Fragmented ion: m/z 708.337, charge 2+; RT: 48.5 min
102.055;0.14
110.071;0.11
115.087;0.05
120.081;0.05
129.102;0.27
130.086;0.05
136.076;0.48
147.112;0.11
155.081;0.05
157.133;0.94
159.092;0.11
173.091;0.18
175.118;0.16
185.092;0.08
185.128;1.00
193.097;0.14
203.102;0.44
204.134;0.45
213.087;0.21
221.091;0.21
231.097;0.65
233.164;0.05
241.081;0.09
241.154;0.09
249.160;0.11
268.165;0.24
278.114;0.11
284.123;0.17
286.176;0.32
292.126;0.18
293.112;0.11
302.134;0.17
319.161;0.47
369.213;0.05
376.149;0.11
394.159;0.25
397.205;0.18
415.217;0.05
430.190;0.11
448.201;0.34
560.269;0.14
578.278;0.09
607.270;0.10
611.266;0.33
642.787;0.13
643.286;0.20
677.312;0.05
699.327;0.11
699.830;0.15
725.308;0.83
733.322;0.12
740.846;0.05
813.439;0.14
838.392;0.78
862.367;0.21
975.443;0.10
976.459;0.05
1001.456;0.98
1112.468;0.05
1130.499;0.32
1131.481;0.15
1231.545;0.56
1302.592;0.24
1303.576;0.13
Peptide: IATEYLNYEDGK
How sure: 99%
PTMs: none
Formula: C63H94N14O23
Monoisotopic mass: 1414.6616 Da
Intensity explained: 82%
Bonds covered: 11 of 11
Taxon: Homo sapiens
Order not fixed by the main ion series: none
Explained peaks: 147.11 (y1); 204.13 (y2); 319.16 (y3); 448.20 (y4); 611.27 (y5); 725.31 (y6); 838.39 (y7); 1001.46 (y8); 1130.50 (y9); 1231.55 (y10); 1302.59 (y11); 185.13 (b2); 286.18 (b3); 415.22 (b4); 578.28 (b5); 129.10 (y1-H2O); 130.09 (y1-NH3); 302.13 (y3-NH3); 430.19 (y4-H2O); 607.27 (y10-H2O 2+); 642.79 (y11-H2O 2+); 643.29 (y11-NH3 2+); 268.17 (b3-H2O); 397.21 (b4-H2O); 560.27 (b5-H2O); 157.13 (a2); 699.33 (parent-H2O 2+); 699.83 (parent-NH3 2+); 155.08 (internal AT-H2O); 173.09 (internal AT); 203.10 (internal TE-CO); 213.09 (internal TE-H2O); 231.10 (internal TE); 278.11 (internal NY); 293.11 (internal EY); 376.15 (internal TEY-H2O); 394.16 (internal TEY); 102.06 (imm. E); 136.08 (imm. Y)

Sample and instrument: The sample derives from Homo sapiens. Fragmentation method: HCD.